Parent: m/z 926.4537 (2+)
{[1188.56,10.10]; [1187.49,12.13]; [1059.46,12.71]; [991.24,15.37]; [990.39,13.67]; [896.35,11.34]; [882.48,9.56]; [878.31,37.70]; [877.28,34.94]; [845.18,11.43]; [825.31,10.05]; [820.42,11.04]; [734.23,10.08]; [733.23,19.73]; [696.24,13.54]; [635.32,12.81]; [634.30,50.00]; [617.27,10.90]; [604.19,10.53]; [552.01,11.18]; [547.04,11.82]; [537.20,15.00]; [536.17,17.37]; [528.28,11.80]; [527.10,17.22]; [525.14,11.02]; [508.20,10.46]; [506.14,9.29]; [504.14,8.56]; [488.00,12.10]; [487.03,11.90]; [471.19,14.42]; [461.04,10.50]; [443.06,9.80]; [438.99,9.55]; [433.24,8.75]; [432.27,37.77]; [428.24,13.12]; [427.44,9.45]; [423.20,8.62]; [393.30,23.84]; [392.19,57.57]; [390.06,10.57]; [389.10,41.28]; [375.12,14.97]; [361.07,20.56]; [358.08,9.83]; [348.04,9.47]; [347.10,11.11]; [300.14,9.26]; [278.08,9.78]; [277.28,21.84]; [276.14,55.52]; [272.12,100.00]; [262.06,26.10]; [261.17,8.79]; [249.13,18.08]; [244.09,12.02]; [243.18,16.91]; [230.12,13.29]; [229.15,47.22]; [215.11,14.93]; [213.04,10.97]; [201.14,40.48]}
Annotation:
m/z 201.14: a2
m/z 229.15: b2
m/z 262.06: y2
m/z 358.08: y3-NH3
m/z 375.12: y3
m/z 392.19: b3
m/z 432.27: y4
m/z 433.24: y4 iso1
m/z 547.04: y5
m/z 617.27: y6-NH3 or y12 2+
m/z 634.30: y6
m/z 635.32: y6 iso1
m/z 733.23: y7
m/z 820.42: y8
m/z 845.18: b7-NH3
m/z 877.28: y9
m/z 990.39: y10
Suggested sequence: DLYIDNQLGSVSDGLDK
ID confidence: 99%
Molecular formula: C79H126N20O31
Bonds covered: 11 of 16
Measured neutral mass: 1850.893 Da

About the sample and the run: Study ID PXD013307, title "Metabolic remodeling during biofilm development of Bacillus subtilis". Biological source: Bacillus subtilis subsp. subtilis NCIB 3610 = ATCC 6051 = DSM 10. Experimental condition: strain: NCIB 3610; material: pellicle biofilm cells; time: 32 h. Proteins were proteolysed with trypsin. Note that fragmentation was by HCD. Fragments were measured at unit resolution, so match them within 0.5 m/z.